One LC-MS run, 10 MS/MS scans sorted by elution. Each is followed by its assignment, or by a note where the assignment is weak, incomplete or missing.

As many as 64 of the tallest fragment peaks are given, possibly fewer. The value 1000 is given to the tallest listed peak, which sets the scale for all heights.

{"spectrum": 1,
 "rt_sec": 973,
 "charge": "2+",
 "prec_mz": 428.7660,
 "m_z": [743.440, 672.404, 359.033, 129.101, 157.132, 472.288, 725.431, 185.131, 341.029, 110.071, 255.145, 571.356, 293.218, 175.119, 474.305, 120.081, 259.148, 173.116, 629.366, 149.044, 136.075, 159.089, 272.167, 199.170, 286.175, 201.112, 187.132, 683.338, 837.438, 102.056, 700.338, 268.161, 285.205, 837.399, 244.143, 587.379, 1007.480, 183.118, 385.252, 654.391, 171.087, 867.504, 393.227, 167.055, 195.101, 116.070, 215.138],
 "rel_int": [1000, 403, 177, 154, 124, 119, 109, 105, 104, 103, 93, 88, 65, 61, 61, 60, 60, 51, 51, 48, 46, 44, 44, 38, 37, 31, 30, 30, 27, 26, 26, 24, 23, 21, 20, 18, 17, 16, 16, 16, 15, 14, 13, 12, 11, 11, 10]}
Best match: LATVTRVP, near certain, 99%
Mods: none
Matched intensity: 55%
Backbone bonds with an ion: 6 of 7
Assigned peaks:
743.440 y7
672.404 y6
157.132 a2
472.288 y4
725.431 y7-H2O
185.131 b2
571.356 y5
286.175 b3
654.391 y6-H2O
116.070 y1
215.138 y2

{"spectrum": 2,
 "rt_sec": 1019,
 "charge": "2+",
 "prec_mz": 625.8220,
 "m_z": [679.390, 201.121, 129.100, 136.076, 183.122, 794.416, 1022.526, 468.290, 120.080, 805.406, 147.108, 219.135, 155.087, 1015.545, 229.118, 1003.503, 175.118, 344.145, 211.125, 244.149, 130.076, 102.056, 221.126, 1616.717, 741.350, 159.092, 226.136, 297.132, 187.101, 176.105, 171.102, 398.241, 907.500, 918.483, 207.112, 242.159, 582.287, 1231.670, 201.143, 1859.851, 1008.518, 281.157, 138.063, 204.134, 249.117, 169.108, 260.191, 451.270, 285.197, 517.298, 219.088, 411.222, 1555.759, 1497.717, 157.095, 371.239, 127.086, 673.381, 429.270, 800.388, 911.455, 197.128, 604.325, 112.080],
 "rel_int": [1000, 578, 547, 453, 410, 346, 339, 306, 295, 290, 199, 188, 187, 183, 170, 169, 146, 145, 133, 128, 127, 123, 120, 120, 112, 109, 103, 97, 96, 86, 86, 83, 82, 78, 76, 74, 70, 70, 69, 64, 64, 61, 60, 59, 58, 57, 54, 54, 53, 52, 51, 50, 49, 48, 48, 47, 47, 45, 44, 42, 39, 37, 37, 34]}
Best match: YAPISNIDATGK picked at isotope +1, likely, 75%
Assigned peaks:
136.076 immonium Y
805.406 y8
1015.545 y10
918.483 y9
207.112 a2
204.134 y2
604.325 y6

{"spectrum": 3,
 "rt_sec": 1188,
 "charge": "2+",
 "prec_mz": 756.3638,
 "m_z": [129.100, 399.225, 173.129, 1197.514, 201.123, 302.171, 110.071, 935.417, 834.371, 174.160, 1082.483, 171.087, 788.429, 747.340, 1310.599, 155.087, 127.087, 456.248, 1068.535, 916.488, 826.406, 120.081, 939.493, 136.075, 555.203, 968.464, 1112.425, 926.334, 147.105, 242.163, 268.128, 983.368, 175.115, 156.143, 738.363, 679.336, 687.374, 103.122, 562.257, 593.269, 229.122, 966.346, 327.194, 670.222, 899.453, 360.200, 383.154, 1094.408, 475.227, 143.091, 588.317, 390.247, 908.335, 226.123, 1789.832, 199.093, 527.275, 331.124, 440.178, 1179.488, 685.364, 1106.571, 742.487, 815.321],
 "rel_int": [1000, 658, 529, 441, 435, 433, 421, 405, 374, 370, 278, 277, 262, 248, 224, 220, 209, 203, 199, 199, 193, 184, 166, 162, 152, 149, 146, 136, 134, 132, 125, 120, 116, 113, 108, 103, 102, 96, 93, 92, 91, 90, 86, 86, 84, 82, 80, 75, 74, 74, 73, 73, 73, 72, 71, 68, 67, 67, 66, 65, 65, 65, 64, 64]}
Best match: TVIDFTSGQSGNER picked at isotope +1, near certain, 99%
Mods: none
Matched intensity: 28%
Backbone bonds with an ion: 8 of 13
Assigned peaks:
173.129 a2
1197.514 y11
201.123 b2
935.417 y9
834.371 y8
1082.483 y10
747.340 y7
1310.599 y12
120.081 immonium F
562.257 y5
475.227 y4

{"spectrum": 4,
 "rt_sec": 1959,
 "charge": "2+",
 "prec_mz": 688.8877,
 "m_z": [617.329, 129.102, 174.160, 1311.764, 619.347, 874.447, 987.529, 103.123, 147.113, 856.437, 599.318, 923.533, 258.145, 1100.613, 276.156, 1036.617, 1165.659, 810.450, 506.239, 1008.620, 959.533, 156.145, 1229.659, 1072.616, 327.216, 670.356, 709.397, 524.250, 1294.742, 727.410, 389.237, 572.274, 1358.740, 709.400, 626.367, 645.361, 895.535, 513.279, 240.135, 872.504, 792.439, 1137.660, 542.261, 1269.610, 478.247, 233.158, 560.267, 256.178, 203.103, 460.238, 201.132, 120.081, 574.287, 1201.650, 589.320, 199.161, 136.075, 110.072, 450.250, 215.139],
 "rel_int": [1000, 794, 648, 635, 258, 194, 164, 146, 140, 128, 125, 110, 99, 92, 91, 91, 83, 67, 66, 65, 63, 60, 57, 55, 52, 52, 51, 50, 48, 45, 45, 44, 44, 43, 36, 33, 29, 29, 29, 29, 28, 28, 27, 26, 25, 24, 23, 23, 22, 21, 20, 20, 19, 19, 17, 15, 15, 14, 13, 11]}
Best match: RINELTM(ox)LIEK picked at isotope +1, near certain, 99%
Mods: oxidation on M7
Matched intensity: 39%
Backbone bonds with an ion: 7 of 10
Assigned peaks:
129.102 y1-H2O
874.447 b7
987.529 b8
147.113 y1
856.437 b7-H2O
923.533 b8-CH4SO
258.145 y2-H2O
1100.613 b9
276.156 y2
1036.617 b9-CH4SO
1165.659 b10-CH4SO
810.450 b7-CH4SO
959.533 a8
1229.659 b10
1072.616 a9
727.410 b6
389.237 y3
709.400 b6-H2O
626.367 b5
513.279 b4
1201.650 y10-H2O

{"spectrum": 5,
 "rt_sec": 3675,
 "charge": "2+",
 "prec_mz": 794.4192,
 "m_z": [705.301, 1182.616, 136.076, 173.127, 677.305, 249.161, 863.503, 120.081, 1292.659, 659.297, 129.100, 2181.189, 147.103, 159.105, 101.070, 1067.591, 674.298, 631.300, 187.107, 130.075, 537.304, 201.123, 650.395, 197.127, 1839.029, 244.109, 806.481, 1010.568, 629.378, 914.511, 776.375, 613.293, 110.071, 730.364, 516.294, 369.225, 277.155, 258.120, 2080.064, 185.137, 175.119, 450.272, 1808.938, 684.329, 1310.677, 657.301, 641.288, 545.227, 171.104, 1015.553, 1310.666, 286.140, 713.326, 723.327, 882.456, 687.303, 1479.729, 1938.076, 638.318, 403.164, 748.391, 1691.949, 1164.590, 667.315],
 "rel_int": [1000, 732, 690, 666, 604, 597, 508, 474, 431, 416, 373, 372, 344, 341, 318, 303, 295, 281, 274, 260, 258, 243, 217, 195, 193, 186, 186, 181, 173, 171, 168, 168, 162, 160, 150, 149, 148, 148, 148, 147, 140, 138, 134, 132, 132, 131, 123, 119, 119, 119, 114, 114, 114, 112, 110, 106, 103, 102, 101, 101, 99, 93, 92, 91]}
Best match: YLENGFGGVLSFGVK picked at isotope +1, near certain, 98%
Mods: none
Matched intensity: 27%
Backbone bonds with an ion: 8 of 14
Assigned peaks:
136.076 immonium Y
249.161 a2
863.503 y9
120.081 immonium F
1292.659 y13-H2O
1067.591 y11
537.304 y5
650.395 y6
806.481 y8
1010.568 y10
277.155 b2
450.272 y4
1310.677 y13

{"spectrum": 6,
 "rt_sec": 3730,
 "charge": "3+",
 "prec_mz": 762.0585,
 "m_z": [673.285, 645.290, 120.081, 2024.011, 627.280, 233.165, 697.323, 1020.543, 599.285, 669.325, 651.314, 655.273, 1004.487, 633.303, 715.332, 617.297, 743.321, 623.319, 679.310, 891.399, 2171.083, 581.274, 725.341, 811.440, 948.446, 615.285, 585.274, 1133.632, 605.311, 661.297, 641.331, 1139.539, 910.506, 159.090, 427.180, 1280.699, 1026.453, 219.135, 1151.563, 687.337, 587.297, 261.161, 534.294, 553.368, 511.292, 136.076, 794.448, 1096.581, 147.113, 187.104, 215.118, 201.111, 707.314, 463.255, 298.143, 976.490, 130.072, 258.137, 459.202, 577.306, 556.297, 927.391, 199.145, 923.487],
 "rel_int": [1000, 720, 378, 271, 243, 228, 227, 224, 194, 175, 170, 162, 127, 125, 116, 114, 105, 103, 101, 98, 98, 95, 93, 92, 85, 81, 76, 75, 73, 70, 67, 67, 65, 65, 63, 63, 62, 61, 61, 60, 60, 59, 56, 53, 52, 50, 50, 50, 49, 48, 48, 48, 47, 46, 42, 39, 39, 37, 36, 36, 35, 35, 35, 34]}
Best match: LFGEK(fo)TYHFLPEFLASTQK, likely, 80%; LFGEKT(fo)YHFLPEFLASTQK, long shot, 10%
Assigned peaks, taking the likeliest candidate:
120.081 immonium F
2024.011 y17
233.165 a2
1020.543 y9
1004.487 b8
2171.083 y18
1133.632 y10
1280.699 y11
1151.563 b9
687.337 b6-NH3
261.161 b2
534.294 y5
136.076 immonium Y
794.448 y7
147.113 y1
463.255 y4
976.490 a8
923.487 y8

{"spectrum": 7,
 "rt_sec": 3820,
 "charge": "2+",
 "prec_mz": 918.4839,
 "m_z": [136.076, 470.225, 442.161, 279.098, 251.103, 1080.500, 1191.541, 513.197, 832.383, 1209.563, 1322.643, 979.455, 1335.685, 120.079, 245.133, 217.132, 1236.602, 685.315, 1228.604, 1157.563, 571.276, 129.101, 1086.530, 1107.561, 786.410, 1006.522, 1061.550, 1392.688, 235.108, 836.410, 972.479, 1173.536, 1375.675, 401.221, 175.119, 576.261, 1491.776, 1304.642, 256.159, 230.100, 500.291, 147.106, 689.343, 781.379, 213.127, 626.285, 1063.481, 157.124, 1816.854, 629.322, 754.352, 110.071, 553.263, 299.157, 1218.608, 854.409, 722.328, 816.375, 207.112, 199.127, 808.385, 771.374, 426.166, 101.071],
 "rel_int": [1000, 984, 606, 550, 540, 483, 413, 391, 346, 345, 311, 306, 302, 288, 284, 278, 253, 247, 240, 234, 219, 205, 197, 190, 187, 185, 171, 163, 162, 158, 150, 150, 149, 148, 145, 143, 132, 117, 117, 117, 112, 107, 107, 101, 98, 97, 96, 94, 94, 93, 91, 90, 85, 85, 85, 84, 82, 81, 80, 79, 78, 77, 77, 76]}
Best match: MLVGVVETGLFIDNAEK picked at isotope +1, near certain, 99%
Mods: none
Matched intensity: 19%
Backbone bonds with an ion: 10 of 16
Assigned peaks:
1335.685 y12
120.079 immonium F
245.133 b2
1236.602 y11
129.101 y1-H2O
1107.561 y10
1006.522 y9
836.410 y7
401.221 b4
576.261 y5
1491.776 y14
500.291 b5
689.343 y6
1218.608 y11-H2O

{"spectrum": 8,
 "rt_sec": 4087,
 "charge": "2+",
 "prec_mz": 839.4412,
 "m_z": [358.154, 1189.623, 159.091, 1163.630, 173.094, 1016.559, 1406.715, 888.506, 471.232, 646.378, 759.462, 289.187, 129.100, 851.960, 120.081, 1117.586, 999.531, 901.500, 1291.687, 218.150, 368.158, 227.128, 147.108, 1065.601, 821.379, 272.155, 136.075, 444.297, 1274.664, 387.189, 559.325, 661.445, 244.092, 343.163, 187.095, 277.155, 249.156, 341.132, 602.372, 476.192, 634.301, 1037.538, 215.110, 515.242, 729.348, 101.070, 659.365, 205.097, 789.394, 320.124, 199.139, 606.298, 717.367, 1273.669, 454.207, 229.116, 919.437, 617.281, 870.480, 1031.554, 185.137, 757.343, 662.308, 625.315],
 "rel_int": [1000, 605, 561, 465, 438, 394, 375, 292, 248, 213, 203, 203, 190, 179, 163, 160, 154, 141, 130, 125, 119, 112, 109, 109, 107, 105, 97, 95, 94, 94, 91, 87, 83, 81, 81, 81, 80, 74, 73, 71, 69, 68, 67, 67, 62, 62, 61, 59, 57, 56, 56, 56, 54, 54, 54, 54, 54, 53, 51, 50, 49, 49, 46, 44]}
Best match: TAVDQFQELSDLLAK, near certain, 99%
Mods: none
Matched intensity: 37%
Backbone bonds with an ion: 9 of 14
Assigned peaks:
1163.630 y10
173.094 b2
1016.559 y9
1406.715 y12
888.506 y8
646.378 y6
759.462 y7
120.081 immonium F
999.531 y9-NH3
1291.687 y11
218.150 y2
1274.664 y11-NH3
387.189 b4
343.163 int. VDQ
515.242 b5
101.070 immonium Q
1273.669 y11-H2O
870.480 y8-H2O
662.308 b6

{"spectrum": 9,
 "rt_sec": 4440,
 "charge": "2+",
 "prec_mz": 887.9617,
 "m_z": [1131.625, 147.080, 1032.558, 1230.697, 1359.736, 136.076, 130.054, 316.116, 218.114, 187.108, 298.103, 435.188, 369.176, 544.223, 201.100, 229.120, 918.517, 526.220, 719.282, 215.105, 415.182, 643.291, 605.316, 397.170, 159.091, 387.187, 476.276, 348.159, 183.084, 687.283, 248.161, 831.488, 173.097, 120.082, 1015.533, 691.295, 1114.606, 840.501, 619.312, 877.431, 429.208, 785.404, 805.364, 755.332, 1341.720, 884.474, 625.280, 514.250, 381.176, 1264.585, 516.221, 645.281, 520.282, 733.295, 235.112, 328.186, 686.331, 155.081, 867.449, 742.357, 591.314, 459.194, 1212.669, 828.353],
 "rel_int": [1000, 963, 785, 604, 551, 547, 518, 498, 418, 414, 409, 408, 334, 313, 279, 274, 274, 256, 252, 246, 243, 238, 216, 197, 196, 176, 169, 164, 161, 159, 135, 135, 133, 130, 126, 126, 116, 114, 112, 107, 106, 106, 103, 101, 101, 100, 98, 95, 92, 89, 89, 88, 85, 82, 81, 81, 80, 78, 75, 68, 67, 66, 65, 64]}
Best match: EADVEVVNSLLEEVTK picked at isotope +1, near certain, 99%
Mods: none
Matched intensity: 54%
Backbone bonds with an ion: 10 of 15
Assigned peaks:
1131.625 y10
1032.558 y9
1230.697 y11
1359.736 y12
316.116 b3
187.108 int. DV-CO
298.103 b3-H2O
544.223 b5
229.120 int. VE
918.517 y8
526.220 b5-H2O
215.105 int. DV
415.182 b4
643.291 b6
605.316 y5
397.170 b4-H2O
387.187 a4
476.276 y4
248.161 y2
831.488 y7
1015.533 y9-NH3
1114.606 y10-NH3
1341.720 y12-H2O
625.280 b6-H2O
328.186 int. VEV
742.357 b7
1212.669 y11-H2O

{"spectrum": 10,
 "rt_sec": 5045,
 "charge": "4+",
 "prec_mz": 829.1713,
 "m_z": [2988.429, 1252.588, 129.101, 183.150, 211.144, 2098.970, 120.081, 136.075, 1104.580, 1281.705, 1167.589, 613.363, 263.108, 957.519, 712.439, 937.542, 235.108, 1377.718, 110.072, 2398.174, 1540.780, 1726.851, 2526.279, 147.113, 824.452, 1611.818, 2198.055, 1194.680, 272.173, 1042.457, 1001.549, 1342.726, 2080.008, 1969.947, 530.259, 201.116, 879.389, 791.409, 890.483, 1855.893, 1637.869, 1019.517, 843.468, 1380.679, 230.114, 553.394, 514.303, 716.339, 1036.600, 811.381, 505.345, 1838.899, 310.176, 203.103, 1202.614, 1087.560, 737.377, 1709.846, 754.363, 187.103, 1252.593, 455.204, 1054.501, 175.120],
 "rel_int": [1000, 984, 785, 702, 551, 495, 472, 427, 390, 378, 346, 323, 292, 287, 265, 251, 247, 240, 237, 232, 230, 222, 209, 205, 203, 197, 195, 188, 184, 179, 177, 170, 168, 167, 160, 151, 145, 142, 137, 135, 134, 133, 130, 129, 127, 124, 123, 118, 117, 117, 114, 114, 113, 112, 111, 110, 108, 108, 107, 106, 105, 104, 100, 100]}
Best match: LPLPDLHQSLVEMEESLKPLYYADGYYK picked at isotope +2, near certain, 99%
Mods: none
Matched intensity: 50%
Backbone bonds with an ion: 16 of 27
Assigned peaks:
2988.429 y25
1252.588 y10
129.101 y1-H2O
183.150 a2
211.144 b2
2098.970 y17
136.075 immonium Y
235.108 int. YA
110.072 immonium H
2398.174 y20
147.113 y1
2198.055 y18
1042.457 y8
1001.549 b9
1342.726 b12
1969.947 y16
530.259 y4
879.389 y7
1380.679 y11
1838.899 y15
310.176 y2
737.377 b13++
1709.846 y14

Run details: Enzymatic digestion was performed using trypsin.